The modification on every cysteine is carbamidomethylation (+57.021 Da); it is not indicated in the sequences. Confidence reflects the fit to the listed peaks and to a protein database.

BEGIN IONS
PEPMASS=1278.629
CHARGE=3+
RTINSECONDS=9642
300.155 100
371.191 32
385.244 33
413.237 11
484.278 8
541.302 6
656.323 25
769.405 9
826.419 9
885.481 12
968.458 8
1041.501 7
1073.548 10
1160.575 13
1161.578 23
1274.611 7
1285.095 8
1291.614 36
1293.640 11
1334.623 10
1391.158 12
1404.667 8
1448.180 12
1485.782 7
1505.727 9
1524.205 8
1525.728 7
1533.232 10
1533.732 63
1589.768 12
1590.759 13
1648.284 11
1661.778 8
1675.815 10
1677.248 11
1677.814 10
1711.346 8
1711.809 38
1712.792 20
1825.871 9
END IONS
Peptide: LADIAGDLGLDLTNEELQQYQEIMSGMFNTTFKK
Probability correct: 90%
Other possibilities: none close
Chemical formula: C168H265N41O57S2
Monoisotopic mass: 3832.8539 Da
Backbone bonds with an ion: 14 of 33
Organism: Nematostella vectensis
Measured neutral mass: 3832.865 Da
Residues the ladder does not order: L1-D3, D11-Y20, E22-I23, G26-M27, F28-K34
Labelled peaks: 300.155 (b3), 371.191 (ELQ internal), 385.244 (a4), 413.237 (b4), 484.278 (b5), 541.302 (b6), 656.323 (b7), 769.405 (b8), 826.419 (b9), 885.481 (y7), 968.458 (y16-NH3^2), 1073.548 (y9), 1160.575 (y10), 1274.611 (y11-NH3), 1291.614 (y11), 1448.180 (y24^2), 1524.205 (y26-H2O^2), 1533.232 (y26^2), 1533.732 (y13), 1589.768 (y27^2), 1661.778 (y14), 1675.815 (y29^2), 1711.346 (y30^2)

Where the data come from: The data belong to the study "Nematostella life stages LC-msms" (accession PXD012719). The sample comes from Nematostella vectensis. Digestion protease: trypsin. Measured on Q Exactive (HCD).